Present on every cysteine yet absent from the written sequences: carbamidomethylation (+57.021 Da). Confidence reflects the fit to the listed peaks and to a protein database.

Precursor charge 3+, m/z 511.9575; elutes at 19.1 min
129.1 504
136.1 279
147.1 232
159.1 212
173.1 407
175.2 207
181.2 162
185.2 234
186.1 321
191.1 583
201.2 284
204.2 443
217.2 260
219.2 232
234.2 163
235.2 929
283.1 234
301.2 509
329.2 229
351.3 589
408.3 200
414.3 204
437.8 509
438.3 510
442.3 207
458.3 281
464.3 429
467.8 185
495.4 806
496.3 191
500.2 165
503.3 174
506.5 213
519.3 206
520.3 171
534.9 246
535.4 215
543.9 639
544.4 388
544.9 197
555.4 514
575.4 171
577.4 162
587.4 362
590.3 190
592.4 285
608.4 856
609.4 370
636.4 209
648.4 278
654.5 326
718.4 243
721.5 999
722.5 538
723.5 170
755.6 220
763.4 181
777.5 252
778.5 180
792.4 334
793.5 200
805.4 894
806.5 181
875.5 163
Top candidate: DFGKPPHTVIIPGR
Chance of being right: 0.99
Close rivals: none in contention
PTMs: none; Calculated monoisotopic mass: 1532.8463 Da; Error: +2.8 ppm; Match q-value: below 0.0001; From protein: Diphthine synthase (Nmar_1297, A9A1L4); Species: Nitrosopumilus maritimus; Measured neutral mass: 1532.851 Da
Fragment assignments: y1 (175.2), y3 (329.2), y4 (442.3), y5 (555.4), y6 (654.5), y7 (755.6), y9^2 (495.4), y10^2 (543.9), a2 (235.2), y12^2 or y6-H2O (636.4)

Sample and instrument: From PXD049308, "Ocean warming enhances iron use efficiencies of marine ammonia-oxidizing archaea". Taxon: Nitrosopumilus maritimus SCM1. The sample: strain: SCM1; material: whole cells; medium: trace metal clean medium with 1 mM ammonia. Protease for the digest: trypsin. Instrument: Orbitrap Fusion. Expect fragment mass errors of up to 0.5 m/z.